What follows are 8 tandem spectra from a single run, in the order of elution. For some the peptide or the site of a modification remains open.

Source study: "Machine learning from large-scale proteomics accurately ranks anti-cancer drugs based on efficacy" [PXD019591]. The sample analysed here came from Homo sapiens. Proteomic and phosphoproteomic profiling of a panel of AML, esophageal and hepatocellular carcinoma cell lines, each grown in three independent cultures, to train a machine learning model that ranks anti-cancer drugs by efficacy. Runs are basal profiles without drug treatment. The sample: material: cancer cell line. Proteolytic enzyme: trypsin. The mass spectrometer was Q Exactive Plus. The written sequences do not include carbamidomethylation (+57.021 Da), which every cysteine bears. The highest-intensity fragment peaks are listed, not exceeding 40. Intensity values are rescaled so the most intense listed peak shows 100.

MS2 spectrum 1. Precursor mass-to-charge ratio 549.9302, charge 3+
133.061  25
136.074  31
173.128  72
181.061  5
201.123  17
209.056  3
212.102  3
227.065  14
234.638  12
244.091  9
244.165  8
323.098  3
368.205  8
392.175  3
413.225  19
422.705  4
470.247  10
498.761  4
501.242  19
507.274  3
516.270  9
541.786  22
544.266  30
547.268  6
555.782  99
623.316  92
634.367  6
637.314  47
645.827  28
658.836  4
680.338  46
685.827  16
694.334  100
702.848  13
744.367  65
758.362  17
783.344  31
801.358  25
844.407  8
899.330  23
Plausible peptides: none found
Measured neutral mass: 1646.769 Da

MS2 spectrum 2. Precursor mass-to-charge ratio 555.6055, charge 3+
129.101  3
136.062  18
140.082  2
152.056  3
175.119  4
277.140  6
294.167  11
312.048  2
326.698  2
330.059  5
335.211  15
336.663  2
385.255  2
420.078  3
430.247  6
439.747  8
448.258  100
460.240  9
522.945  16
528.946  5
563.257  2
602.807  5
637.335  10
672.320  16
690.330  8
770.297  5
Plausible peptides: not identified
Measured neutral mass: 1663.795 Da

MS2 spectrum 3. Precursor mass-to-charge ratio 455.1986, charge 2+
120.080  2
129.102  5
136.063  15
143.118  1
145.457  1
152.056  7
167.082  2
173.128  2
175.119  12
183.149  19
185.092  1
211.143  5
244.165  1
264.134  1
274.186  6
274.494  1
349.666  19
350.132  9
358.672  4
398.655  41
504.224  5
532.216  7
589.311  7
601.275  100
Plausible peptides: unknown
Measured neutral mass: 908.383 Da

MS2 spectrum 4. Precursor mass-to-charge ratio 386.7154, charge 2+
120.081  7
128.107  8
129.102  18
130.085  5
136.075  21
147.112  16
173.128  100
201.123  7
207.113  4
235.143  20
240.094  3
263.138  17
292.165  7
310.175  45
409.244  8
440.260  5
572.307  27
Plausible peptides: unknown
Measured neutral mass: 771.416 Da

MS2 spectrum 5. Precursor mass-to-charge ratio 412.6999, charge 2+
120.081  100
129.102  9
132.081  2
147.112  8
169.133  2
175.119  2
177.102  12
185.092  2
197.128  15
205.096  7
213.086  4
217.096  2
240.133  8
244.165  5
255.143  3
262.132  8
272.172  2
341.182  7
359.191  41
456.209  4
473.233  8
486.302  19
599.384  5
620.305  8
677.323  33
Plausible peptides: unknown
Measured neutral mass: 823.385 Da

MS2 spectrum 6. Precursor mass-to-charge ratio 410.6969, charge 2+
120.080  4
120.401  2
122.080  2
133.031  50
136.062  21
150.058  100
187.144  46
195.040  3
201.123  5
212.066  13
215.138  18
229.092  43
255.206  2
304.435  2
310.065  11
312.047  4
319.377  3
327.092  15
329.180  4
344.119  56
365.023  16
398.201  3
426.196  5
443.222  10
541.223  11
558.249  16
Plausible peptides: no reliable match
Measured neutral mass: 819.379 Da

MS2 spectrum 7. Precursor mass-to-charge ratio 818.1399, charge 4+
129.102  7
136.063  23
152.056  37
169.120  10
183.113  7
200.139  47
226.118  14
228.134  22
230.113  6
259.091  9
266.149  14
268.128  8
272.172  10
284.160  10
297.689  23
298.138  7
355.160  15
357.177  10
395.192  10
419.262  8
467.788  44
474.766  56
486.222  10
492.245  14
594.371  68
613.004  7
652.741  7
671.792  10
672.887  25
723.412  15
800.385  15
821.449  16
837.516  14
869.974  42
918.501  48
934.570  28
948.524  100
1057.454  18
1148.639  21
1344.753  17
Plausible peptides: no peptide assigned
Measured neutral mass: 3268.530 Da

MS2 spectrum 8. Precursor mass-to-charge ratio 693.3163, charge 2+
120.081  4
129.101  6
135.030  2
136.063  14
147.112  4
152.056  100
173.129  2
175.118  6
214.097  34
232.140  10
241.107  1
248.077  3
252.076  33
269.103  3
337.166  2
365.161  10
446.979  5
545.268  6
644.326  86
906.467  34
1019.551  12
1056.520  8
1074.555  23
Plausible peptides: not identified
Measured neutral mass: 1384.618 Da